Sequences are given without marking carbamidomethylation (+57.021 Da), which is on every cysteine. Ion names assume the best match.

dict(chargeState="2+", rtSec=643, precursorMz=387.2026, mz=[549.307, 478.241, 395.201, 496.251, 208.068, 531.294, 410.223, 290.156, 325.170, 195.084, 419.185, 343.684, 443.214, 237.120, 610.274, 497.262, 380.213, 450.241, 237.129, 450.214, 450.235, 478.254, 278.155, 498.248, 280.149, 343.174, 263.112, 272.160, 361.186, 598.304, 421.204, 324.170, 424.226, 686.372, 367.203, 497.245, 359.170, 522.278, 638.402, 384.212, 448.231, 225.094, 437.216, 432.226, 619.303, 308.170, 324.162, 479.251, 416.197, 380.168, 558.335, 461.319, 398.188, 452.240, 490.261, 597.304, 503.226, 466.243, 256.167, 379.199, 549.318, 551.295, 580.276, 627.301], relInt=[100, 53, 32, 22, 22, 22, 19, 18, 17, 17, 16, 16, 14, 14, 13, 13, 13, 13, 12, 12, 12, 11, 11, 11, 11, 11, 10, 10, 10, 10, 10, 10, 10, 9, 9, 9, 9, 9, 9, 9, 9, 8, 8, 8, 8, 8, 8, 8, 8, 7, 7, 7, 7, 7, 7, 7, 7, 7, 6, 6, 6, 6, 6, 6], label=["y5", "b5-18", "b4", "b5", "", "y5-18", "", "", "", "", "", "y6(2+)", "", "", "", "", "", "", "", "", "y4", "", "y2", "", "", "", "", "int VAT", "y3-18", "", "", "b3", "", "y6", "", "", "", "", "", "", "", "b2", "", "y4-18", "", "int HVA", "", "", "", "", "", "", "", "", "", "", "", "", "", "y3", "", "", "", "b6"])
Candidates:
1. SHVATMK [99%]
Modified residues: none | Molecular formula: C32H56N10O10S | Calculated mass: 772.3902 Da | Precursor error: +0.6 ppm | Protein match: Isocitrate dehydrogenase (NADP(+)) (NEF87_000071, A0ABY6HMJ4) | Taxon: Candidatus Lokiarchaeum | Measured neutral mass: 772.391 Da | Stretches of unproven order: none

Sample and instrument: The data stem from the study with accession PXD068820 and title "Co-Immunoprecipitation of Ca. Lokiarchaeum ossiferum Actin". The sample was taken from Candidatus Lokiarchaeum ossiferum. Recorded for this sample: material: formaldehyde-crosslinked cell lysate; treatment: IgG beads (control); extract: immunoprecipitation, on-bead digest. The proteins underwent trypsin digestion. The peptides were measured on timsTOF HT.